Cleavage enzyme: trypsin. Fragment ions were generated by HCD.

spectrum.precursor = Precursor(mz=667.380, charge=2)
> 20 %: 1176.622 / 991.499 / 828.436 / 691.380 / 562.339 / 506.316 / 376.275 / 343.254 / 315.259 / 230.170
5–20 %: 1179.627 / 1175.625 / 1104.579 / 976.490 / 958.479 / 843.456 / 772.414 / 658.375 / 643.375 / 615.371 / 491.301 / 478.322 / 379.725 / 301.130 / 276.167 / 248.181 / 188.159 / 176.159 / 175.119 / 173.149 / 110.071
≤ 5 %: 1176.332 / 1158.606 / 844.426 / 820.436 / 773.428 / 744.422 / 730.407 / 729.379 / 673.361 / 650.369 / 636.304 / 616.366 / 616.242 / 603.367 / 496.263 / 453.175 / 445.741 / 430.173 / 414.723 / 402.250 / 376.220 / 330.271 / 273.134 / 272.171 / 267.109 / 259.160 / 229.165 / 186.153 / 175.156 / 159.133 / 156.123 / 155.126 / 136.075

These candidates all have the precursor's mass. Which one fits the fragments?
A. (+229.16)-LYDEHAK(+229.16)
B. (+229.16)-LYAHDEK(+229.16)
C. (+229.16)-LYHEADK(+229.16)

C, peptide (+229.16)-LYHEADK(+229.16). How many b and y ions match? 8 for A, 8 for B and 13 for C.

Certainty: 99%
Ion assignments:
  230.170 tag ion
  376.275 y1
  343.254 b1
  506.316 b2
  562.339 y3
  691.380 y4
  315.259 a1
  828.436 y5
  991.499 y6
  958.479 b6
  643.375 b3
  772.414 b4
  491.301 y2
  110.071 H immonium
  301.130 internal YH
  478.322 a2
  658.375 precursor-H2O^2
  843.456 b5
  267.109 internal HE
  414.723 y5^2
  430.173 internal YHE
  136.075 Y immonium
  744.422 a4
  273.134 internal YH-CO